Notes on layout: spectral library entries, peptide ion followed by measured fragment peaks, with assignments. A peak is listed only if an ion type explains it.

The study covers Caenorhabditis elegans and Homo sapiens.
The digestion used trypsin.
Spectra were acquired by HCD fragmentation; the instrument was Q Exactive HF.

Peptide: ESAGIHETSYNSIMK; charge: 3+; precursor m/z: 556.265
'129.1023','39.84' y1-H2O
'130.0867','23.06' y1-NH3
'136.0759','100.00' imm(Y)
'147.1129','51.86' y1
'189.0868','8.98' a2
'199.0707','14.12' b2-H2O
'217.0816','8.70' b2
'278.1532','34.50' y2
'308.1711','10.75' GIH internal
'478.2692','11.46' y4
'577.2672','8.31' b6-H2O
'592.3153','19.17' y5
'605.2819','12.41' y10^2+
'706.3209','8.42' b7-H2O
'755.3748','8.08' y6
'1072.4979','9.85' y9
Chance of being right: 0.99